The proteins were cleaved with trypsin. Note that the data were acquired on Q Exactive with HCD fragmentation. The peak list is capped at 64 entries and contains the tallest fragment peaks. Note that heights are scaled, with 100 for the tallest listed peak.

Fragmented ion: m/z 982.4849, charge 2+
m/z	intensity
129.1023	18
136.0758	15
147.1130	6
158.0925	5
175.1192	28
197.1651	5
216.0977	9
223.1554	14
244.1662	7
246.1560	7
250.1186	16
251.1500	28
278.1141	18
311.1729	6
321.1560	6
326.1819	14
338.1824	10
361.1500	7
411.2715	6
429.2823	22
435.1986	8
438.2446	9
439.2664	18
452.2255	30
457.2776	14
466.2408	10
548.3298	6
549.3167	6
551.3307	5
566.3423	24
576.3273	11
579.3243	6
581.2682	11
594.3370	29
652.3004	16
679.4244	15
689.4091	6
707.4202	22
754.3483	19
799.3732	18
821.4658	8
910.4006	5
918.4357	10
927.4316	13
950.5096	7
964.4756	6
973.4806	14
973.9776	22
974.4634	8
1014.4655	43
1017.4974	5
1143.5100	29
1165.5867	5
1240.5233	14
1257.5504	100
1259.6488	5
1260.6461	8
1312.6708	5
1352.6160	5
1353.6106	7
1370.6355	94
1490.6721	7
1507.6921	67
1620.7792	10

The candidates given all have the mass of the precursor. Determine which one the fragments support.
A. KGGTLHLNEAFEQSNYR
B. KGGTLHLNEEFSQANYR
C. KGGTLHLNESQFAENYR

C, peptide KGGTLHLNESQFAENYR. Matched ions (b and y): 16 for A, 16 for B and 22 for C.

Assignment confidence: 0.99
Fragment annotation:
m/z 136.0758: imm Y
m/z 158.0925: y1-NH3
m/z 175.1192: y1
m/z 216.0977: int. SQ
m/z 223.1554: int. LH-CO
m/z 250.1186: int. NY-CO
m/z 251.1500: int. LH
m/z 278.1141: int. NY
m/z 321.1560: y2-NH3
m/z 326.1819: b4-H2O
m/z 338.1824: y2
m/z 429.2823: a5
m/z 435.1986: y3-NH3
m/z 439.2664: b5-H2O
m/z 452.2255: y3
m/z 457.2776: b5
m/z 566.3423: a6
m/z 576.3273: b6-H2O
m/z 581.2682: y4
m/z 594.3370: b6
m/z 652.3004: y5
m/z 679.4244: a7
m/z 689.4091: b7-H2O
m/z 707.4202: b7
m/z 754.3483: y12^2+
m/z 799.3732: y6
m/z 821.4658: b8
m/z 910.4006: y7-NH3
m/z 918.4357: y16^2+
m/z 927.4316: y7
m/z 950.5096: b9
m/z 973.4806: precursor-H2O^2+
m/z 973.9776: precursor-NH3^2+
m/z 1014.4655: y8
m/z 1143.5100: y9
m/z 1165.5867: b11
m/z 1240.5233: y10-NH3
m/z 1257.5504: y10
m/z 1312.6708: b12
m/z 1352.6160: y11-H2O
m/z 1353.6106: y11-NH3
m/z 1370.6355: y11
m/z 1490.6721: y12-NH3
m/z 1507.6921: y12
m/z 1620.7792: y13